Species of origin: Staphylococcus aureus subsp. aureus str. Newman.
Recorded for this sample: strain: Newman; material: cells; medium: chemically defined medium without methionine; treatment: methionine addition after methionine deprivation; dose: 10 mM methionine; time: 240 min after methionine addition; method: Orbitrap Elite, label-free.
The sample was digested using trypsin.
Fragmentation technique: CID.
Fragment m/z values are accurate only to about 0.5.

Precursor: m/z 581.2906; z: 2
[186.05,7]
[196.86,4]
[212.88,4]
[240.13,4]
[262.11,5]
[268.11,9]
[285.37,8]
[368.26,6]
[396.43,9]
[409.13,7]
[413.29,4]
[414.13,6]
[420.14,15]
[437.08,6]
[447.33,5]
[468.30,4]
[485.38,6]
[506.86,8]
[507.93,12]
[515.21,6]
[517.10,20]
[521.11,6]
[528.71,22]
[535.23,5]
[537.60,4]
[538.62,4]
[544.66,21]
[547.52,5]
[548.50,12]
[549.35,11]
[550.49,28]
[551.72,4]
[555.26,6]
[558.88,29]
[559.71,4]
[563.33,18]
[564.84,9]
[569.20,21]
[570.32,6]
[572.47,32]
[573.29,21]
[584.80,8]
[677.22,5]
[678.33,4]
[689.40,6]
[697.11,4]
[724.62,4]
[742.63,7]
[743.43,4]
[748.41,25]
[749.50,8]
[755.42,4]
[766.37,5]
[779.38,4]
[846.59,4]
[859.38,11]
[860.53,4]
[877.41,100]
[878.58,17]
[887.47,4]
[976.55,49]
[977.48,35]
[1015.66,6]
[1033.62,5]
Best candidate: [+57.0215]-KVEAQEGSEK - 0.35; else K[+57.0215]VEAQEGSEK - 0.35
Observed mass: 1160.567 Da
Explained peaks for the first candidate:
  186.05 b1
  268.11 b2-NH3
  285.37 b2
  396.43 b3-H2O
  420.14 y4
  468.30 b4-NH3
  485.38 b4
  549.35 y5
  572.47 precursor-H2O(2+)
  748.41 y7
  749.50 y7 iso1
  859.38 y8-H2O
  860.53 y8-H2O iso1
  877.41 y8
  878.58 y8 iso1
  976.55 y9
  977.48 y9 iso1
  1015.66 b9